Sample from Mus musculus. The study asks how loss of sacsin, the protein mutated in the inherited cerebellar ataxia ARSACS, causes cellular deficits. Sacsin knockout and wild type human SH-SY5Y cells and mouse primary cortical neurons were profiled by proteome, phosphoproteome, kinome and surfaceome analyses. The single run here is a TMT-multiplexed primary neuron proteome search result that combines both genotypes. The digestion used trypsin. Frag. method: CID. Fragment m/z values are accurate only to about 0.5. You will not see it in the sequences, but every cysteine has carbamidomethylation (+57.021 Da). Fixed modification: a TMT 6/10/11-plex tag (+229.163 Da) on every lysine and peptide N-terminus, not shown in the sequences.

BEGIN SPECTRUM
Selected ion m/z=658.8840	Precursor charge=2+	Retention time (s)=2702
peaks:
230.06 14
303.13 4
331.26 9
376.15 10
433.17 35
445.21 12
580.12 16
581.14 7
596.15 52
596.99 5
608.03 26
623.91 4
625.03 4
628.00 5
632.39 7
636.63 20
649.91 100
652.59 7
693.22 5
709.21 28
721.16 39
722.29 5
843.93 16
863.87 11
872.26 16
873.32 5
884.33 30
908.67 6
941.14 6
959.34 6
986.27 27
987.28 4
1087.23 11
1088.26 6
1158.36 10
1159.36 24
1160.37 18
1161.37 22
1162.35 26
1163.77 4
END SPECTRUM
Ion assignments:
376.15,y1 +K
433.17,y2 +G
596.15,y3 +Y
709.21,y4 +L
872.26,y5 +Y
986.27,y6 +N
331.26,b1 +T
445.21,b2 +N
608.03,b3 +Y
721.16,b4 +L
884.33,b5 +Y
941.14,b6 +G
303.13,a1
580.12,a3
693.22,a4
649.91,p-H2O++
596.99,y3 13C
722.29,b4 13C
873.32,y5 13C
987.28,y6 13C
Putative IDs: {"TNYLYGK": "99%"}
PTMs: only the fixed ones; Chemical formula: C56[13C]8H99N11[15N]2O16; Calculated monoisotopic mass: 1315.7542 Da; Precursor error: -0.6 ppm; Intensity explained: 65%; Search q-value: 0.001; From protein: Neuronal pentraxin-2 (Nptx2, O70340); Protein positions: 231-237; Taxon: Mus musculus; Neutral mass: 1315.753 Da